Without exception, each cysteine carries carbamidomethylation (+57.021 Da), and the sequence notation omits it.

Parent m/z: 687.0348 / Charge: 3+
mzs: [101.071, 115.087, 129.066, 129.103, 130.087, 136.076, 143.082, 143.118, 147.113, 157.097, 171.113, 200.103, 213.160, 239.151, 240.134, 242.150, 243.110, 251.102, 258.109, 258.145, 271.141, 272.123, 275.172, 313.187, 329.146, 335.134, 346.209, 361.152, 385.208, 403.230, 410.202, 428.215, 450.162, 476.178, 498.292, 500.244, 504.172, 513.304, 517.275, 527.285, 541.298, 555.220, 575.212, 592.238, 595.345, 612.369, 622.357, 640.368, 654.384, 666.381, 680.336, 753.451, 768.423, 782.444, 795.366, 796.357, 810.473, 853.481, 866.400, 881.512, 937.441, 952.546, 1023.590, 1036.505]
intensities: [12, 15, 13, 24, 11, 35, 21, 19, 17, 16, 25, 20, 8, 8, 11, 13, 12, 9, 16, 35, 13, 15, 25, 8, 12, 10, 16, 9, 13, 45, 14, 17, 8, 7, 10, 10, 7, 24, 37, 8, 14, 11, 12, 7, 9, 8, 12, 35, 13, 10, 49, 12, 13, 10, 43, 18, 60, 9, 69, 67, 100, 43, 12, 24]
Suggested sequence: VGVGDVLIGAAAVAADYNGAQK - 99%
Modifications: none | Molecular formula: C90H147N25O30 | Calculated monoisotopic mass: 2058.0746 Da | Mass error: +3.9 ppm | Intensity explained: 84% | Cleavages seen: 19 of 21 | Protein match: 4-hydroxybutyryl-CoA dehydratase/vinylacetyl-CoA-Delta-isomerase (HMPREF9195_01869, A0AA87NQI7) | Residues: 301-322
Fragment assignments: y9 = 937.441 | y8 = 866.400 | b10 = 881.512 | b9 = 810.473 | y6 = 680.336 | y4 = 403.230 | b11 = 952.546 | y7 = 795.366 | y5 = 517.275 | Y immonium = 136.076 | y2-NH3 = 258.145 | b7 = 640.368 | internal IG = 171.113 | y2 = 275.172 | a2 = 129.103 | y10 = 1036.505 | internal AA = 143.082 | internal AQ = 200.103 | internal IG-CO = 143.118 | y1 = 147.113 | b5 = 428.215 | b2 = 157.097 | internal AAD = 258.109 | y3 = 346.209 | internal AA-CO = 115.087 | internal VGD = 272.123 | b5-H2O = 410.202 | internal GA = 129.066 | internal GAAA = 271.141 | internal IGA = 242.150 | internal GDVL = 385.208 | Q immonium = 101.071 | b12 = 1023.590 | internal NGA = 243.110 | b8 = 753.451 | b7-H2O = 622.357 | internal GVGD = 329.146 | y1-NH3 = 130.087 | internal YNG = 335.134 | y5-NH3 = 500.244 | b6 = 527.285 | internal VL = 213.160 | a7 = 612.369 | internal DYNG = 450.162 | b4 = 313.187

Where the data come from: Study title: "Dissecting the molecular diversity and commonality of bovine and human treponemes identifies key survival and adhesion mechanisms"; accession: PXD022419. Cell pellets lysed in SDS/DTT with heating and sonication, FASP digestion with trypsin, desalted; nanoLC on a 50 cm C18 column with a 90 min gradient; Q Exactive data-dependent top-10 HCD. Digestion was done with trypsin. Source instrument: Q Exactive.